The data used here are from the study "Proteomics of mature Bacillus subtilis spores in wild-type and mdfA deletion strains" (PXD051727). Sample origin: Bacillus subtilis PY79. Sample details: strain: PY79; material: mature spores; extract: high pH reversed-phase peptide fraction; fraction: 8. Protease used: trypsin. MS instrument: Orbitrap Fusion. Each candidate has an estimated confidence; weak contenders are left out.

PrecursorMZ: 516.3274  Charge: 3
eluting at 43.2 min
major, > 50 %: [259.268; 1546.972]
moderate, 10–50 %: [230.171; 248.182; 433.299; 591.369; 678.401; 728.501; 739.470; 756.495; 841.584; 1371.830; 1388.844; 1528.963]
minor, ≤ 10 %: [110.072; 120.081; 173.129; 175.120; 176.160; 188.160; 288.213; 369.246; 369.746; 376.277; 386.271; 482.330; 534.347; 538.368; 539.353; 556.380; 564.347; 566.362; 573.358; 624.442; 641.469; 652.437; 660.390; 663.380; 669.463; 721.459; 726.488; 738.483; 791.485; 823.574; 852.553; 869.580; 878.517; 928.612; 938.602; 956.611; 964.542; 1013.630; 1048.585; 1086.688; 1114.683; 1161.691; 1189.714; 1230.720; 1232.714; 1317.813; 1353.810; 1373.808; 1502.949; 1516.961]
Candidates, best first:
- [TMT6plex]-RLGISLSGTGK[TMT6plex]	0.99
Modifications: a TMT 6/10/11-plex tag on the N-terminus and a TMT 6/10/11-plex tag on K11
Precursor error: -0.3 ppm
Explained intensity: 58%
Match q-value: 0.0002
Protein's organism: Bacillus subtilis
Order not shown by the fragments: L2-G3
Fragment annotation:
376.277 y1
433.299 y2
534.347 y3
591.369 y4
678.401 y5
791.485 y6
878.517 y7
386.271 b1
556.380 b3
669.463 b4
756.495 b5
869.580 b6
956.611 b7
1013.630 b8
1114.683 b9
573.358 y4-18
660.390 y5-18
482.330 b2-17
538.368 b3-18
539.353 b3-17
652.437 b4-17
738.483 b5-18
739.470 b5-17
369.746 b5-18(2+)
852.553 b6-17
938.602 b7-18
641.469 a4
728.501 a5
841.584 a6
928.612 a7
1086.688 a9
1546.972 p
230.171 tag ion